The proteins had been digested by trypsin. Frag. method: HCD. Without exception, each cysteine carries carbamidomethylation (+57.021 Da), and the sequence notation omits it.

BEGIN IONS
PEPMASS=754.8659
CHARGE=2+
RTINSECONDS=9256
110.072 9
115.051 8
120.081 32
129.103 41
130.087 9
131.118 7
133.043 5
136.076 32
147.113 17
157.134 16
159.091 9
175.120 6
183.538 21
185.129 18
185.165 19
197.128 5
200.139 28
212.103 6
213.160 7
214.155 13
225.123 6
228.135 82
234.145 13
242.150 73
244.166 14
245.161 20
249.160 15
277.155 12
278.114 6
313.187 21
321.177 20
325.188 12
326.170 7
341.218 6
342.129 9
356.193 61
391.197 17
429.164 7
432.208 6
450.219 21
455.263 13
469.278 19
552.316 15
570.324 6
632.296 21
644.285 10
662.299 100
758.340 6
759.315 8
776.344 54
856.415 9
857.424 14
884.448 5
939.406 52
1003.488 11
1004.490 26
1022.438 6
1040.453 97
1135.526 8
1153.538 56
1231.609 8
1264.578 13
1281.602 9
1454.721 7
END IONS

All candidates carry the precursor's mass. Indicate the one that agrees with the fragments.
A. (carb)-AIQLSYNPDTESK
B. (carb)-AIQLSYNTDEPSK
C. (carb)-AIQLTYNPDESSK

C, which is (carb)-AIQLTYNPDESSK. Count of matched b and y ions: 9 for A, 9 for B and 15 for C.

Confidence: 0.99
Annotated peaks:
115.051	b1
129.103	y1-H2O
130.087	y1-NH3
136.076	imm(Y)
147.113	y1
200.139	a2
212.103	int NP
214.155	int IQ-CO
228.135	b2
234.145	y2
242.150	int IQ
278.114	int YN
321.177	y3
342.129	int PDE
356.193	b3
429.164	int PDES
432.208	y4-H2O
450.219	y4
469.278	b4
552.316	b5-H2O
570.324	b5
632.296	y11-H2O^2+
644.285	y6-H2O
662.299	y6
759.315	y7-NH3
776.344	y7
939.406	y8
1022.438	y9-H2O
1040.453	y9
1135.526	y10-H2O
1153.538	y10
1264.578	y11-NH3
1281.602	y11